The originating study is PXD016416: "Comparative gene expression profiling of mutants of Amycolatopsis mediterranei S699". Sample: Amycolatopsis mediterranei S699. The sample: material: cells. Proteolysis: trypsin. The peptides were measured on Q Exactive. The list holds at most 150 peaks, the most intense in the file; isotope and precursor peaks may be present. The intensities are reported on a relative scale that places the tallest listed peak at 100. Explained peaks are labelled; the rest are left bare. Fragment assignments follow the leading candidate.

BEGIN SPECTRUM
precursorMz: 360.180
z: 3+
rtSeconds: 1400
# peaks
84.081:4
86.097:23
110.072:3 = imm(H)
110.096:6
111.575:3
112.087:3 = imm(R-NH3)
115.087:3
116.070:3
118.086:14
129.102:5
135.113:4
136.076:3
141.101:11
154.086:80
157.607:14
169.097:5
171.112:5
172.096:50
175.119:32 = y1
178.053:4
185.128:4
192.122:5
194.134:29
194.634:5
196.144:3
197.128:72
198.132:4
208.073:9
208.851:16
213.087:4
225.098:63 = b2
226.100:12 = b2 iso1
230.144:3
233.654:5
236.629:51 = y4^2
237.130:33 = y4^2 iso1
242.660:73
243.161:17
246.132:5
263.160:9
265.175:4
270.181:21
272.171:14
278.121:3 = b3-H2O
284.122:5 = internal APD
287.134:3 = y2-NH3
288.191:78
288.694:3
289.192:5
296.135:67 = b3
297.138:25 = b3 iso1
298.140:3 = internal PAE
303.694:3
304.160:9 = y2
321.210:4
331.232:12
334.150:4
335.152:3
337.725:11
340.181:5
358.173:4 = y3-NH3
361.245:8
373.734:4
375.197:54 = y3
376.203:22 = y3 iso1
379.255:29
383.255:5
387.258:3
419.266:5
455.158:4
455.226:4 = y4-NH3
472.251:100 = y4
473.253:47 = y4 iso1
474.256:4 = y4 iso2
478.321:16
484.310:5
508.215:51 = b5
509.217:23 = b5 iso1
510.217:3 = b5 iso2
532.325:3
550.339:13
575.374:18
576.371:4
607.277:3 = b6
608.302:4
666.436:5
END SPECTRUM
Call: SHAPDVPAER
Reliability: 99%
Modifications: none
Chemical formula: C45H71N15O16
Backbone bonds with an ion: 7 of 9
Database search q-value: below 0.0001
Protein: Malate dehydrogenase (mdh, A0A9R0NYX6)
Location: 143-152
Species: Amycolatopsis mediterranei
Order not fixed by the main ion series: S1-H2, P4-D5